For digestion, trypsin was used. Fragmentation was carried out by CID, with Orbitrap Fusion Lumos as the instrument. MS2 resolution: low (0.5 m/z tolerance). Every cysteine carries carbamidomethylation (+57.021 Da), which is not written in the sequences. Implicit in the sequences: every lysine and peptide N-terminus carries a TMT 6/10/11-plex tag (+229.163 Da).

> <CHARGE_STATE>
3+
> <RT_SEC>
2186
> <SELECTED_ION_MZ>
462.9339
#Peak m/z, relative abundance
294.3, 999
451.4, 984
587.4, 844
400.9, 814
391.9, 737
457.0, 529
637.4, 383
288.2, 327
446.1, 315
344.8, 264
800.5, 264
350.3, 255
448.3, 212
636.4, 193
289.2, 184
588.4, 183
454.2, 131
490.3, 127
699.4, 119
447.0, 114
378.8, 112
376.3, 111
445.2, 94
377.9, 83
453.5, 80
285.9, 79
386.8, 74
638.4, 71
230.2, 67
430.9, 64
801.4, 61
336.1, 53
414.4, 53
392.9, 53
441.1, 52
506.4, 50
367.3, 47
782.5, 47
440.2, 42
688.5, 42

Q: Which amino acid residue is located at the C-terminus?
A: Lysine, K.

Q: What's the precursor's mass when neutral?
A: Subtract 1.00728 from the m/z and multiply the result by 3: 1385.780 Da.

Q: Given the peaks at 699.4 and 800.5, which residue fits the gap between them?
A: A gap of 101.1 fits threonine (T), residue mass 101.0.

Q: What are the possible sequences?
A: HFGQTPNK (0.99)

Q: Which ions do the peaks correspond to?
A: 294.3: y3^2+; 344.8: y4^2+; 350.3: b4^2+; 367.3: b1; 376.3: y1; 391.9: b5-H2O^2+; 400.9: b5^2+; 457.0: precursor-H2O^3+; 490.3: y2; 506.4: b7^2+; 587.4: y3; 588.4: y3 13C; 688.5: y4; 699.4: b4; 782.5: b5-H2O; 800.5: b5; 801.4: b5 13C

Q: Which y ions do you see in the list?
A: y1, y2, y3 and y4.

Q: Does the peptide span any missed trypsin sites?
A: It has none.

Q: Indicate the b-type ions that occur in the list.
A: b1, b4, b5 and b7.